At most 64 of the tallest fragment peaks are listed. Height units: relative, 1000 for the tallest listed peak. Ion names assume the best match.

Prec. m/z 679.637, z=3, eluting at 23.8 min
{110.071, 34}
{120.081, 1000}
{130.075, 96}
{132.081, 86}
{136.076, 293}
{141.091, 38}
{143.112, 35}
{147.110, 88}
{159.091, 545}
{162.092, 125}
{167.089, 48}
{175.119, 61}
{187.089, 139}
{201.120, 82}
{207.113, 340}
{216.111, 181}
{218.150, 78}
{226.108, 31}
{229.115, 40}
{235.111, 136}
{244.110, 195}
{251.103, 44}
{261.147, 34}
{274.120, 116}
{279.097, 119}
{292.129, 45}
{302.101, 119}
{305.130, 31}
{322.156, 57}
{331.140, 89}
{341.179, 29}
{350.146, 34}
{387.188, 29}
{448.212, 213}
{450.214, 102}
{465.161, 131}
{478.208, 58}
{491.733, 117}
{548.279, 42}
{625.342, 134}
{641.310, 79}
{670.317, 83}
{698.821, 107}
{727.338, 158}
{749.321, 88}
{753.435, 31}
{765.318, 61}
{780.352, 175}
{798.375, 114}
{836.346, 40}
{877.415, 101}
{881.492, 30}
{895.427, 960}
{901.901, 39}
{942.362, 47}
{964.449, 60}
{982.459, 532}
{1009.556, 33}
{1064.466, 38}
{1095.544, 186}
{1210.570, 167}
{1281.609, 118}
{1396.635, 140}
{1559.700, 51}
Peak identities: 218.150 is y2 +AK | 670.317 is y5 +H(+57.02)EE | 727.338 is y6 +G | 798.375 is y7 +A | 895.427 is y8 +P | 448.212 is y8++ | 982.459 is y9 +S | 491.733 is y9++ | 1095.544 is y10 +L | 548.279 is y10++ | 1210.570 is y11 +D | 1281.609 is y12 +A | 641.310 is y12++ | 1396.635 is y13 +D | 698.821 is y13++ | 1559.700 is y14 +Y | 780.352 is y14++ | 901.901 is y16++ +GW | 235.111 is b2 +FS | 292.129 is b3 +G | 478.208 is b4 +W | 942.362 is b8 | 877.415 is y8-H2O | 964.449 is y9-H2O | 274.120 is b3-H2O | 207.113 is a2 | 450.214 is a4 | 216.111 is internal-GW-CO | 244.110 is internal-GW | 251.103 is internal-YD-CO | 279.097 is internal-YD | 302.101 is internal-DAD | 331.140 is internal-SGW | 387.188 is internal-ADLS | 465.161 is internal-YDAD | 110.071 is Imm-H | 120.081 is Imm-F | 136.076 is Imm-Y | 159.091 is Imm-W
Proposed peptide: FSGWYDADLSPAGH(+57.02)EEAK (confidence 0.40); FSGWYDADLSPAGHEE(+57.02)AK (confidence 0.25); FSGWYDADLSPAGHE(+57.02)EAK (confidence 0.10)
These differ only in where the modification sits.
Neutral mass: 2035.889 Da

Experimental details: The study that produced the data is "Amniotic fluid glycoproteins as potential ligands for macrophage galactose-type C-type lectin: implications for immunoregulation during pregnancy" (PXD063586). The sample was taken from Homo sapiens. The study tests whether human amniotic fluid glycoproteins bind the macrophage galactose-type C-type lectin (MGL, CLEC10A), a possible immunoregulatory route during pregnancy. Amniotic fluid proteins were isolated by MGL pull-down and by the GalNAc-binding lectins WFL and VVL, and identified by LC-MS/MS. MGL-isolated proteins were also separated by gel into fractions. Sample details: material: amniotic fluid. Protein cleavage by trypsin. Run on Orbitrap Exploris 480.